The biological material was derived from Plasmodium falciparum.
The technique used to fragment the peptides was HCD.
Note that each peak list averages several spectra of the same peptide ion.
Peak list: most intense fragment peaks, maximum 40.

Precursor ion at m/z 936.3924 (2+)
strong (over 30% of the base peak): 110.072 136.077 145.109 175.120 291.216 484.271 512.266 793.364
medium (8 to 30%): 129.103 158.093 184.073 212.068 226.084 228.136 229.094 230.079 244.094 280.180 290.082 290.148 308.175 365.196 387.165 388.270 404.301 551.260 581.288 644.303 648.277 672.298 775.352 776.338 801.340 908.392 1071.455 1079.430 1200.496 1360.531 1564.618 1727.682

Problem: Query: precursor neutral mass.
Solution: 1870.770 Da, calculated as (m/z − 1.00728) × 2.

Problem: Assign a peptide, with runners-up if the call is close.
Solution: [+144.1021]-YGFC[+57.0215]EYDQNFNDR - 99%

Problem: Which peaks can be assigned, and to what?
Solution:
175.120 → y1
290.148 → y2
551.260 → y4
793.364 → y6
908.392 → y7
1071.455 → y8
1200.496 → y9
1360.531 → y10
1564.618 → y12
308.175 → b1
365.196 → b2
512.266 → b3
672.298 → b4
801.340 → b5
1079.430 → b7
158.093 → y1-NH3
387.165 → y3-NH3
648.277 → y5-NH3
775.352 → y6-H2O
776.338 → y6-NH3
280.180 → a1
484.271 → a3
644.303 → a4
230.079 → internal-ND
244.094 → internal-DQ
290.082 → internal-C[+57.0215]E
136.077 → immonium Y
145.109 → cleaved tag